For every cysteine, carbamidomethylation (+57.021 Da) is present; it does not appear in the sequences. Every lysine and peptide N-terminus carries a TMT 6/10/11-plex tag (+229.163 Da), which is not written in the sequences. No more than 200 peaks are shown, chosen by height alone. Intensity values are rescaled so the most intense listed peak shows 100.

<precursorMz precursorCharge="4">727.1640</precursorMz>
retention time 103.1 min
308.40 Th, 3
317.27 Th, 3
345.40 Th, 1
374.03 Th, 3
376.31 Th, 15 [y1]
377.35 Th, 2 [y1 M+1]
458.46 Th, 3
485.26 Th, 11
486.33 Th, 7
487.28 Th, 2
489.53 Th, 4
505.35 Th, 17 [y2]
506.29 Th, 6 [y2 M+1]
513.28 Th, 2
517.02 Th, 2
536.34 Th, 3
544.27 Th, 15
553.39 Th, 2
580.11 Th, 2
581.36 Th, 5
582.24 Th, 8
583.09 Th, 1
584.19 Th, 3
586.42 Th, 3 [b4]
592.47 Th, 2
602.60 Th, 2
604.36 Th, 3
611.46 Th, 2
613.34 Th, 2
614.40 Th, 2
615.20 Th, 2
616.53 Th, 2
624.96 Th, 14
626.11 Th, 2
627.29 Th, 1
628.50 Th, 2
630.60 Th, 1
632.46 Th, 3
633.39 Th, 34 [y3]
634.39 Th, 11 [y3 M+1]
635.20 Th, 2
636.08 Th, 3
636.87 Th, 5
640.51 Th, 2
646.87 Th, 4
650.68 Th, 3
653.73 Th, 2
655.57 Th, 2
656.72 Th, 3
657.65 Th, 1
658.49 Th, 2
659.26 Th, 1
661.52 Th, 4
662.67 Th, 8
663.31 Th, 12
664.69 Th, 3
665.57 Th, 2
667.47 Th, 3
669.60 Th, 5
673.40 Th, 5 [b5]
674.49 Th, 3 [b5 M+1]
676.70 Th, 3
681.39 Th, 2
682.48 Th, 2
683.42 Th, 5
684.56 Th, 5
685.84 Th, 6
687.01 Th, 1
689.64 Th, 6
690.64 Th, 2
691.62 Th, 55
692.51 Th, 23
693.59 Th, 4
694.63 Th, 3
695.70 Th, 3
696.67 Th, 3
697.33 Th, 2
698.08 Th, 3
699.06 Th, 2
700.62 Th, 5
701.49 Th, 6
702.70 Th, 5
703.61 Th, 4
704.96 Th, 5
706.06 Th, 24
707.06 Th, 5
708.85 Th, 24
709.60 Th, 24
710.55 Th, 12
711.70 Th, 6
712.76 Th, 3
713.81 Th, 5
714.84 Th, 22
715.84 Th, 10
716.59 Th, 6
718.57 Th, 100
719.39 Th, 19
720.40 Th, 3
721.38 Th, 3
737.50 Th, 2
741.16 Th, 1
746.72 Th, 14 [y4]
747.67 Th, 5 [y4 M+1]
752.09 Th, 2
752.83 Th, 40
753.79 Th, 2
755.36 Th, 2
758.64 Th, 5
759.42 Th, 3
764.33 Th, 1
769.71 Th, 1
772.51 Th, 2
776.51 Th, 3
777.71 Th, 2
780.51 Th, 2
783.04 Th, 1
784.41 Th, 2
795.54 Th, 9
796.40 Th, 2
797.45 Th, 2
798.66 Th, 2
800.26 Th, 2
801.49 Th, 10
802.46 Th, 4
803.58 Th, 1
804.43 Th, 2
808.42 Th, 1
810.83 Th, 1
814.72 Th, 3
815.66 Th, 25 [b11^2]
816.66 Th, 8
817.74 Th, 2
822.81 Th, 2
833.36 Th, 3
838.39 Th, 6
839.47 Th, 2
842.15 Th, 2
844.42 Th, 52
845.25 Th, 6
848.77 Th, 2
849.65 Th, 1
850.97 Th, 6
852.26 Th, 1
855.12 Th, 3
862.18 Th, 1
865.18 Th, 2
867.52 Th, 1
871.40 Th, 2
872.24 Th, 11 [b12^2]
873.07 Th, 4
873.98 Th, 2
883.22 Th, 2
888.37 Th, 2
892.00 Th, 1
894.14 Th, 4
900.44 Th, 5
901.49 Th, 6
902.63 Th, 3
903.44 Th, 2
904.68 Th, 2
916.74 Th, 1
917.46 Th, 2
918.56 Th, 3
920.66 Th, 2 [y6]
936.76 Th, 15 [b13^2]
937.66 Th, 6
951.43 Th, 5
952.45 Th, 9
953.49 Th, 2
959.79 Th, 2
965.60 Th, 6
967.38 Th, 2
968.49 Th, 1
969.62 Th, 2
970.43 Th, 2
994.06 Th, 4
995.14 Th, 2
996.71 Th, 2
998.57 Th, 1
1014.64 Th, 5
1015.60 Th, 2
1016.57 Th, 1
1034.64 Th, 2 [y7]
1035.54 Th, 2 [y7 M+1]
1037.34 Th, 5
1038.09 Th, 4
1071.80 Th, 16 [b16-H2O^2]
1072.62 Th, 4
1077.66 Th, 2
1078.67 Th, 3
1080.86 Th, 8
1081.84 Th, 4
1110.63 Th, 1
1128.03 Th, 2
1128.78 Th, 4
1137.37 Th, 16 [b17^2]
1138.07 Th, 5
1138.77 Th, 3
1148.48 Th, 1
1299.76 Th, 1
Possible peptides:
1. ALTASEIEDLKLENSSLQEK - 99%
Modified residues: only the fixed ones
Formula: C118[13C]12H220N27[15N]3O43
Monoisotopic mass: 2904.6264 Da
Precursor error: +0.2 ppm
Bonds covered: 10 of 19
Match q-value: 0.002
Protein match: Hyaluronan mediated motility receptor (HMMR, O75330)
Protein positions: 464-483
Order taken from the database: A1-A4, E6-K11

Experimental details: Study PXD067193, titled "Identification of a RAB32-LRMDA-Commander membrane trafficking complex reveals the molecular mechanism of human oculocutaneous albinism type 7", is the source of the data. Sample source (organism): Homo sapiens. The sample: material: GFP-trap pulldown from cultured cells; treatment: GFP-trap pull-down; method: TMT 10plex, high-pH fractionated, SPS-MS3, Proteome Discoverer result file. The proteins underwent trypsin digestion. Peptide fragmentation: CID. The fragment scans are low resolution (about ±0.5 m/z).